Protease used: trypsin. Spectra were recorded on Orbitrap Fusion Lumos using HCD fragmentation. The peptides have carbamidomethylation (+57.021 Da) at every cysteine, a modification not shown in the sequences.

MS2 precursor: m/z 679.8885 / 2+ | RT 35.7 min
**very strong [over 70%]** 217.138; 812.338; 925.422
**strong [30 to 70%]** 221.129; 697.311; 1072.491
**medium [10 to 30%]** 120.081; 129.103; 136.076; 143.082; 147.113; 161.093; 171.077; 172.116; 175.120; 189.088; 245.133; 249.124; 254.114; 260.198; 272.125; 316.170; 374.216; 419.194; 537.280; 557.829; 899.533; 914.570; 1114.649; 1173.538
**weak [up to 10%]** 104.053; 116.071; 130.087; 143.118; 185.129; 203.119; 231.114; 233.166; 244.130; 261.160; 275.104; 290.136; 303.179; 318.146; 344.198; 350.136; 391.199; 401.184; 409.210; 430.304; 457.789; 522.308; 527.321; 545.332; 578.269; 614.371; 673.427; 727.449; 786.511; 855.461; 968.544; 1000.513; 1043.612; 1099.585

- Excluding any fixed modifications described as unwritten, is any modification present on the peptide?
  No reportable modification.

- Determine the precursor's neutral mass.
  That works out to 1357.762 Da: (m/z − 1.00728) × 2.

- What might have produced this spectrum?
  MIAEGALKDAVIK, probability 99%

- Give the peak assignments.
  147.113 y1, 260.198 y2, 430.304 y4, 545.332 y5, 673.427 y6, 786.511 y7, 914.570 y9, 457.789 y9^2, 1043.612 y10, 522.308 y10^2, 1114.649 y11, 557.829 y11^2, 614.371 y12^2, 245.133 b2, 316.170 b3, 1000.513 b10, 1099.585 b11, 129.103 y1-H2O, 130.087 y1-NH3, 527.321 y5-H2O, 217.138 a2, 104.053 imm(M)

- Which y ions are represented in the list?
  y1, y2, y4, y5, y6, y7, y9, y10, y11 and y12.

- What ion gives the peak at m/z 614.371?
  m/z 614.371 is y12^2: the last 12 residues (IAEGALKDAVIK), charge 2+.